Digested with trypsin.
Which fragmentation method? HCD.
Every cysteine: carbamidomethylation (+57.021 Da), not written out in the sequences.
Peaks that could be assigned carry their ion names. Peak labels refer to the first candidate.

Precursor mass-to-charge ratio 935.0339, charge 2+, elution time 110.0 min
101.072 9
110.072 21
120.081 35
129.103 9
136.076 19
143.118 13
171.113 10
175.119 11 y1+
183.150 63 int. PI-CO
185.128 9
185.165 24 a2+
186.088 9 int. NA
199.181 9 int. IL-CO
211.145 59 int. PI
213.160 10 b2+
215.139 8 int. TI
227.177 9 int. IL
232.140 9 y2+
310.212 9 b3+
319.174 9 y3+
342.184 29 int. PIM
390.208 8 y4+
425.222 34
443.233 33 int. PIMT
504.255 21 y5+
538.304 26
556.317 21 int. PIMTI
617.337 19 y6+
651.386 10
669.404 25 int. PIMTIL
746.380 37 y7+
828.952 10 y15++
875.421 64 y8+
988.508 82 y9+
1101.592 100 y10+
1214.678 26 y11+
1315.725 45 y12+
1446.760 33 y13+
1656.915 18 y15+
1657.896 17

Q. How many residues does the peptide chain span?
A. 17 residues.

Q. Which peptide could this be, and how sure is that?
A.
* LVPIMTILLEELNASGR - very strong

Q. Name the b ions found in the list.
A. b2 and b3.

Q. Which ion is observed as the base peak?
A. The annotation at m/z 1101.592 is y10+, which stands for the last 10 residues (LLEELNASGR), charge 1+.

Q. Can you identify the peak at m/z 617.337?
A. m/z 617.337 is due to y6+, that is, the last 6 residues (LNASGR), charge 1+.

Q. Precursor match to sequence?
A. The calculated value is m/z 935.0293, and the resulting error is +4.9 ppm.